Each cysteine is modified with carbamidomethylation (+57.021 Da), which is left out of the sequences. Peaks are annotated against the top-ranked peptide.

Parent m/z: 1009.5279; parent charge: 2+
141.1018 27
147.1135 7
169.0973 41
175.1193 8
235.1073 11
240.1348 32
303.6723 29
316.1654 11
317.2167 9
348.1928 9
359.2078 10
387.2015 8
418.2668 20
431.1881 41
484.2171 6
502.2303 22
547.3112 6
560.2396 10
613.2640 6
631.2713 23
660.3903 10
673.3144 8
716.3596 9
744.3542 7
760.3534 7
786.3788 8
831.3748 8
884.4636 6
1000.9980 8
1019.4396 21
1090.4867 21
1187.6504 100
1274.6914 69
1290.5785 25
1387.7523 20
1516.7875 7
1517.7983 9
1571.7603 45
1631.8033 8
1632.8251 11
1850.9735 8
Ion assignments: 147.1135: y_1 +K, 317.2167: y_3 +GI, 418.2668: y_4 +T, 547.3112: y_5 +E, 660.3903: y_6 +L, 1187.6504: y_11, 1274.6914: y_12 +S, 1387.7523: y_13 +L, 1516.7875: y_14 +E, 169.0973: b_2 +AP, 240.1348: b_3 +A, 387.2015: b_4 +F, 502.2303: b_5 +D, 631.2713: b_6 +E, 744.3542: b_7 +L, 831.3748: b_8 +S, 484.2171: b_5-H2O, 613.2640: b_6-H2O, 141.1018: a_2, 359.2078: a_4, 716.3596: a_7, 1000.9980: p-NH3++, 316.1654: internal PAF, 673.3144: internal PAFDEL, 1517.7983: y_14 iso1
ID: APAFDELSPSTELLETGIK
ID confidence: very strong, 99%
Elemental formula: C90H144N20O32 | Theoretical neutral mass: 2017.0256 Da | Mass error: +7.8 ppm | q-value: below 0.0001 | Neutral mass: 2017.041 Da

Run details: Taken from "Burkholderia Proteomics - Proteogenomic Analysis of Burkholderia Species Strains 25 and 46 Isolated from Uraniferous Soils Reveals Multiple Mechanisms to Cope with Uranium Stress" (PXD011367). Origin (species): Burkholderia sp. H5.7(2011). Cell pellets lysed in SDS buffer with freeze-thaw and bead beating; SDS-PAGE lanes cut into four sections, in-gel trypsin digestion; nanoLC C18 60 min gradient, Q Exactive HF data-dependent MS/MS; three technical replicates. Conditions of this sample: strain: SRS-46; genome: SAMN08567954; material: cells; treatment: uranyl nitrate; dose: 1000 µM uranium; time: 1 day; medium: 4 M medium with 0.04% yeast extract. The protease used was trypsin.